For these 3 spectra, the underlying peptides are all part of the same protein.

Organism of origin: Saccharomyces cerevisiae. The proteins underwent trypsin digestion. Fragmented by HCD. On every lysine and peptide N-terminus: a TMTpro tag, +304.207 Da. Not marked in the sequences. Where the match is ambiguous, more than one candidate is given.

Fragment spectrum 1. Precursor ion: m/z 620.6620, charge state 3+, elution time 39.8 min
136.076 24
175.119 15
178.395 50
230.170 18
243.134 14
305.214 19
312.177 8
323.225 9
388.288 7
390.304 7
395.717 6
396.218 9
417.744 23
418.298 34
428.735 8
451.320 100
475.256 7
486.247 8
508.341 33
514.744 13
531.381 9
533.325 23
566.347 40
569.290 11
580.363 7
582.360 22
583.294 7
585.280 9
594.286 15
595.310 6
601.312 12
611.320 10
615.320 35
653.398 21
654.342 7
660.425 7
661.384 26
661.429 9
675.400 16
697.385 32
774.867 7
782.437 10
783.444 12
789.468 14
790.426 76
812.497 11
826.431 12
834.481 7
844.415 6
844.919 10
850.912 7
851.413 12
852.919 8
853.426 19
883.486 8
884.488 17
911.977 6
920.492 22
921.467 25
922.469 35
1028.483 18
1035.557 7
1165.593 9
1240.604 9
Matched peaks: 451.32 -> y1, 790.43 -> b4, 566.35 -> y2, 418.30 -> b1, 697.39 -> y3, 661.38 -> b3, 921.47 -> b5, 533.33 -> b2, 305.21 -> whole tag, 826.43 -> y4, 390.30 -> a1
Candidate sequences:
1. IDQEMLEMDK [high, 99%]

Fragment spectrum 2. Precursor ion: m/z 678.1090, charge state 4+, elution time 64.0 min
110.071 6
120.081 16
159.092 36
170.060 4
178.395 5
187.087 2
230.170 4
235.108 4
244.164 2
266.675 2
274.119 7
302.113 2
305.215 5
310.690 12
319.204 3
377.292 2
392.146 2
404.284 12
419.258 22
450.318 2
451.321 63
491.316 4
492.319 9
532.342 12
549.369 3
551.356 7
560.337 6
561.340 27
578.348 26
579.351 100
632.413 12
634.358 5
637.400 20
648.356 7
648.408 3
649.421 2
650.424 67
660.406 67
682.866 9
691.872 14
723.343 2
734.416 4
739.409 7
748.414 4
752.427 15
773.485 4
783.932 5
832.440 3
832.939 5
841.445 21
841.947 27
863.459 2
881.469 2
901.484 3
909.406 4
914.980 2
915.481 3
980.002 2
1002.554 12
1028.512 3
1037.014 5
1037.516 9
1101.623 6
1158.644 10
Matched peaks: 660.41 -> b3, 451.32 -> y1, 159.09 -> immonium W, 841.95 -> b14^2 13C, 419.26 -> b1, 841.45 -> b14^2, 637.40 -> y2, 120.08 -> immonium F, 752.43 -> y3, 691.87 -> b11^2, 532.34 -> b2, 310.69 -> y2-NH3^2, 1002.55 -> b7, 1158.64 -> b9, 1037.52 -> b17^2 13C, 682.87 -> b11-H2O^2, 648.36 -> b10^2, 739.41 -> b12-H2O^2, 274.12 -> internal DW-CO, 1101.62 -> b8, 110.07 -> immonium H, 305.22 -> whole tag, 783.93 -> b13^2, 832.94 -> b14-NH3^2, 1037.01 -> b17^2, 773.49 -> b4, 734.42 -> y3-H2O, 748.41 -> b12^2, 915.48 -> b15^2 13C, 319.20 -> y2^2, 832.44 -> b14-H2O^2, 863.46 -> y4-H2O, 881.47 -> y4, 914.98 -> b15^2, 392.15 -> internal DFE, 302.11 -> internal DW
Candidate sequences:
1. NLQLGGDVGHSIADFEDWK [high, 99%]

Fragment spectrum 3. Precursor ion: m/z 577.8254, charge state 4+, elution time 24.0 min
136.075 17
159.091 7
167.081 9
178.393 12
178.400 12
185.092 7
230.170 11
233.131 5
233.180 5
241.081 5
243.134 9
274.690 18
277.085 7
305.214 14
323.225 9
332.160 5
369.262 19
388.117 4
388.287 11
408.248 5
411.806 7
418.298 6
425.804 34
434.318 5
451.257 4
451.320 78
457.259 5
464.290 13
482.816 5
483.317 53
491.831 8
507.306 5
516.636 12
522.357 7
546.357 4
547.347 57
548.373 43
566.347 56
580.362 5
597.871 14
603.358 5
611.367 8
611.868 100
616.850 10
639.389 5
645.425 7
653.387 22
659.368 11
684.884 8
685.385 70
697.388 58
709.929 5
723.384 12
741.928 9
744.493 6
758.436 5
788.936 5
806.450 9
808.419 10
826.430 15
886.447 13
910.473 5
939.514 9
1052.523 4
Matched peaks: 611.87 -> b5^2, 451.32 -> y1, 685.39 -> b6^2, 697.39 -> y3, 547.35 -> b4^2, 566.35 -> y2, 483.32 -> b3^2, 425.80 -> b2^2, 369.26 -> b1^2, 826.43 -> y4, 305.21 -> whole tag, 808.42 -> y4-H2O, 939.51 -> y5, 741.93 -> b7^2, 243.13 -> internal LE, 806.45 -> b8^2, 277.09 -> internal EM(+15.99), 603.36 -> b5-NH3^2
Candidate sequences:
1. KIDQEM(+15.99)LEMDK [high, 99%]

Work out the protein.
Protein EAP1 (EAP1, P36041).

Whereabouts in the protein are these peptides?
KIDQEMLEMDK (206-216), IDQEMLEMDK (207-216), NLQLGGDVGHSIADFEDWK (217-235).

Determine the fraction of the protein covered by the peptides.
The protein has 632 residues and they cover 30 of them (5%).